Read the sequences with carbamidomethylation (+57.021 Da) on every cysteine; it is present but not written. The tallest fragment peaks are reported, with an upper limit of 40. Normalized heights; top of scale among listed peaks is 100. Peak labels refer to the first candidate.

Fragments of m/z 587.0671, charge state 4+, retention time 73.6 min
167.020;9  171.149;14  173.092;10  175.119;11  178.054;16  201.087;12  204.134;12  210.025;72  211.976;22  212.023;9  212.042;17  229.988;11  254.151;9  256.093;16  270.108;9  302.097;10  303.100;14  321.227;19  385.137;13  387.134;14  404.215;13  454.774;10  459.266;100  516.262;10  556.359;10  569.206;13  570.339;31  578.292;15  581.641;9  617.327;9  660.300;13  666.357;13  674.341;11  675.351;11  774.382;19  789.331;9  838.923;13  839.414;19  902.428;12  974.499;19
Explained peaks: 204.134 [y2]; 404.215 [y4]; 617.327 [y6]; 666.357 [y13^2]; 774.382 [y15^2]; 838.923 [y16^2]; 556.359 [b5]
Candidate peptides: {"KRATVLESEGTRESAINVAEGK": "90%"}
Modifications: none
Chemical formula: C97H169N31O36
Theoretical neutral mass: 2344.2347 Da
Error: +2.0 ppm
Share of listed intensity explained: 13%
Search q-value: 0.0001
Neutral mass: 2344.239 Da
Stretches of unproven order: K1-V5, S8-E9, G10-I16, N17-V18, A19-E20, G21-K22

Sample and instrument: Species listed for the study: Homo sapiens and Mus musculus. Cleavage enzyme: trypsin. Instrument used: Q Exactive.